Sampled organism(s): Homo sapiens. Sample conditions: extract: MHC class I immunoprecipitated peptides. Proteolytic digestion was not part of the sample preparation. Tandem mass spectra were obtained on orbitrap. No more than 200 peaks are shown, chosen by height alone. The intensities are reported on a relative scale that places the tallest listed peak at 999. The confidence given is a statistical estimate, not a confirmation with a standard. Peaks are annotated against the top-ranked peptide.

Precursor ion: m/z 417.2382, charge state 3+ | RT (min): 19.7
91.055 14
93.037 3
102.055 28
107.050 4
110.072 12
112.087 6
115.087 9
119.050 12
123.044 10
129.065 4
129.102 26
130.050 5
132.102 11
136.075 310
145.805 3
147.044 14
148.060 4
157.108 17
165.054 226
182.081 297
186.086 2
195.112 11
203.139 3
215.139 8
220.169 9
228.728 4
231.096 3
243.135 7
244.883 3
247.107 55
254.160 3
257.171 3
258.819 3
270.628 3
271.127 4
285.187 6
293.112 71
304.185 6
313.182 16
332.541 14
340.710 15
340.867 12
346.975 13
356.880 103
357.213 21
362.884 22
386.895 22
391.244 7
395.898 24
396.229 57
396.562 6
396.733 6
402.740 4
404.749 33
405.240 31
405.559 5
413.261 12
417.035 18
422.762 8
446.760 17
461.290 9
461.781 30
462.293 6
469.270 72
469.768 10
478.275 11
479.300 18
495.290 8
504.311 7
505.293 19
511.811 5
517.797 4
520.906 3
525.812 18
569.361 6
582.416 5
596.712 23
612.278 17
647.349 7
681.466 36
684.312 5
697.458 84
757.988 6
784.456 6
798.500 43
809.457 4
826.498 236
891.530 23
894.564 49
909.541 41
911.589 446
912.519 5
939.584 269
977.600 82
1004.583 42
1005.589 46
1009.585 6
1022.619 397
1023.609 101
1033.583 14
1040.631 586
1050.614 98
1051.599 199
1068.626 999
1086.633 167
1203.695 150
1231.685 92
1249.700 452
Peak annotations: 182.081 -> y1 +Y, 413.261 -> b3 +RQK, 569.361 -> b4 +R, 285.187 -> b4^2, 697.458 -> b5 +K, 826.498 -> b6 +E, 939.584 -> b7 +L, 1068.626 -> b8 +E, 293.112 -> y2-H2O, 404.749 -> b6-H2O^2, 405.240 -> b6-NH3^2, 461.290 -> b7-H2O^2, 461.781 -> b7-NH3^2, 1050.614 -> b8-H2O, 1051.599 -> b8-NH3, 525.812 -> b8-H2O^2, 257.171 -> a2, 798.500 -> a6, 911.589 -> a7, 1040.631 -> a8, 1249.700 -> precursor, 215.139 -> internal EL-CO, 243.135 -> internal EL, 102.055 -> imm(E), 112.087 -> imm(R-NH3), 136.075 -> imm(Y)
Best candidate: RQKRKELEY
P(correct): 99%
Also possible: nothing close
Mods: none
Molecular formula: C54H92N18O16
Theoretical neutral mass: 1248.6939 Da
Matched intensity: 64%
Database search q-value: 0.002
From protein: General transcription factor 3C polypeptide 3 (GTF3C3, Q9Y5Q9)
Taxon: Homo sapiens